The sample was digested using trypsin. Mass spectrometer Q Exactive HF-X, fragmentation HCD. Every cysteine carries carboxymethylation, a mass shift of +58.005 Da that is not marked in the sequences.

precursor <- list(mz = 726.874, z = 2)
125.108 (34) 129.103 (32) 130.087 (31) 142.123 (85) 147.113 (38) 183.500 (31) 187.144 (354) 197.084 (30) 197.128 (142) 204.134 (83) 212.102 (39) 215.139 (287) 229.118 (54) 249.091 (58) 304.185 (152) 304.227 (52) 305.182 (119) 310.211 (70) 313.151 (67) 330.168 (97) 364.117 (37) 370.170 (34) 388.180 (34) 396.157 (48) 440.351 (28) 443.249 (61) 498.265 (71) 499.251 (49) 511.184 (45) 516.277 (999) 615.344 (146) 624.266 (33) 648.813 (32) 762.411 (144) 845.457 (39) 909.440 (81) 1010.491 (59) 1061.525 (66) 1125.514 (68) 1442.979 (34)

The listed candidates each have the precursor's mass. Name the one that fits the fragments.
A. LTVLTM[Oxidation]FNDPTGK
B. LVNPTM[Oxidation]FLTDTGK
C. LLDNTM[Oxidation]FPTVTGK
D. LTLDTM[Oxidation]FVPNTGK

D = LTLDTM[Oxidation]FVPNTGK.

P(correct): 99%
Peak identities: {"y1-H2O": 129.103, "y1-NH3": 130.087, "y1": 147.113, "a2": 187.144, "b2-H2O": 197.128, "y2": 204.134, "int PN": 212.102, "b2": 215.139, "int LD": 229.118, "int TM[Oxidation]": 249.091, "y3": 305.182, "b3-H2O": 310.211, "int PNT": 313.151, "int TLD": 330.168, "int DTM[Oxidation]": 364.117, "int PNTG": 370.170, "int TM[Oxidation]F": 396.157, "b4": 443.249, "y5-H2O": 498.265, "y5-NH3": 499.251, "int DTM[Oxidation]F": 511.184, "y5": 516.277, "y6": 615.344, "y7": 762.411, "y8": 909.440, "y9": 1010.491, "y10-CH4SO": 1061.525, "y10": 1125.514}